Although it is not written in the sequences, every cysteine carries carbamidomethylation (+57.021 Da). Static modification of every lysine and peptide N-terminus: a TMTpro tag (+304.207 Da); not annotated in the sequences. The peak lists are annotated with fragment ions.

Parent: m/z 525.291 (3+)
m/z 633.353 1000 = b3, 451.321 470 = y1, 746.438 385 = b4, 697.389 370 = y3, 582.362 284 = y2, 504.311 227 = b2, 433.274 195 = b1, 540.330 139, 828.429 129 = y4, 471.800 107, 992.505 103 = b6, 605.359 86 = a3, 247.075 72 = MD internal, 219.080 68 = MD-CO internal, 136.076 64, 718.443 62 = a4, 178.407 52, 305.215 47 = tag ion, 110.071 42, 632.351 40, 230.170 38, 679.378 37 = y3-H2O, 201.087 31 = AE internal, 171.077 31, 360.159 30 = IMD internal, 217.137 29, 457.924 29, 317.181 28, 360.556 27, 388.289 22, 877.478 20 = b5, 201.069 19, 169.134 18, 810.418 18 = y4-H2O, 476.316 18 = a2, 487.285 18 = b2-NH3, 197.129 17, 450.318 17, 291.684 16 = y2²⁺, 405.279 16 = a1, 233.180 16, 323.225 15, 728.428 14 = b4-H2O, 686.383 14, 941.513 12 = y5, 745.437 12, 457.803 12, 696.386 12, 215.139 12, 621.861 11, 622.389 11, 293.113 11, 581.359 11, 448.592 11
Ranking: {"QAEIMDMK": "99%"}
PTMs: only the fixed ones
Calculated monoisotopic mass: 1572.8501 Da
Intensity explained: 81%
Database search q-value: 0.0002
Source protein: Charged multivesicular body protein 2a (CHMP2A, O43633)
Position in protein: 132-139
Observed mass: 1572.851 Da

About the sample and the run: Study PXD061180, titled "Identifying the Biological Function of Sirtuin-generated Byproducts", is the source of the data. This sample is of Homo sapiens origin. Sample conditions: strain: HCT116; material: cell lysate; extract: soluble fraction after 48-58 °C heat gradient; multiplexed treatments: water control, O-acetyl-ADP-ribose, ADP-ribose, nicotinamide, NAD, AMP (1 mM each). Digestion was done with trypsin. Peptides were fragmented with HCD and the spectra were recorded on Orbitrap Fusion Lumos.